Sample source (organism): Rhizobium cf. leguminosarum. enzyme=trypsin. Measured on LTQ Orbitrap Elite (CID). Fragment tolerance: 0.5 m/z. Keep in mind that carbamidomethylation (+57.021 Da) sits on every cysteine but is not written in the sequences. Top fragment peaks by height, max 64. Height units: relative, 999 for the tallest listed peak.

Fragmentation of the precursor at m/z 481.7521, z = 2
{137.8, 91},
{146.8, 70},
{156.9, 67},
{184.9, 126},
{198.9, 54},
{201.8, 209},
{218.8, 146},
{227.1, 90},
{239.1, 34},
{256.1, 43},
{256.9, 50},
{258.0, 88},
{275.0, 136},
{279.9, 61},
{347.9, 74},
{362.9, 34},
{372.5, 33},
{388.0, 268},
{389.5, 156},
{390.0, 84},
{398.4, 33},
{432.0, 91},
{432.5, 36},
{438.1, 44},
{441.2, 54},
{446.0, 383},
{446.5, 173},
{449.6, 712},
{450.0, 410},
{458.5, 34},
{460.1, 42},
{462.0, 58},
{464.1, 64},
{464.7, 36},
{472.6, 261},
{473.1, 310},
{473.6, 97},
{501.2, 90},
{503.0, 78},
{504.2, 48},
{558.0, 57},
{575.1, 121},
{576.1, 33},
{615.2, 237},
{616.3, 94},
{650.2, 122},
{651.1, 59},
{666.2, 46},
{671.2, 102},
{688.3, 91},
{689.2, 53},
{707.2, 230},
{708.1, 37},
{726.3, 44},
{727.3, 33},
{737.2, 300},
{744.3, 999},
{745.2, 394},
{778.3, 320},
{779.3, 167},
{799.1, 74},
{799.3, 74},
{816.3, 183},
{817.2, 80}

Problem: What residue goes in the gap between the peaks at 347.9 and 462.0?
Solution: The residue mass of asparagine (N) is 114.0, which matches the gap of 114.1.

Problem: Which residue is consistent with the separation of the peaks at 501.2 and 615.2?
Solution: The distance between the peaks is 114.0, which fits the residue mass of asparagine (N), 114.0.

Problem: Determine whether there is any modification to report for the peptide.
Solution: The answer is yes: oxidation on M2.

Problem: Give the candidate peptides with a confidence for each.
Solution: AM(ox)ENLLQK (0.99)

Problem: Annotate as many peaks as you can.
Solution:
| m/z | ion |
|---|---|
| 744.3 | y6 |
| 745.2 | y6 M+1 |
| 446.0 | y7^2 |
| 388.0 | y3 |
| 472.6 | parent-H2O^2 |
| 615.2 | y5 |
| 816.3 | b7 |
| 218.8 | b2 |
| 275.0 | y2 |
| 575.1 | b5 |
| 671.2 | b6-NH3 |
| 616.3 | y5 M+1 |
| 688.3 | b6 |
| 501.2 | y4 |
| 258.0 | y2-NH3 |
| 817.2 | b7 M+1 |
| 347.9 | b3 |
| 146.8 | y1 |
| 462.0 | b4 |
| 558.0 | b5-NH3 |
| 689.2 | b6 M+1 |
| 726.3 | y6-H2O |
| 576.1 | b5 M+1 |

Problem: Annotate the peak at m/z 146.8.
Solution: The signal at m/z 146.8 corresponds to y1, namely the last residue (K), charge 1+.

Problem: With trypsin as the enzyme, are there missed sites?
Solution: Zero.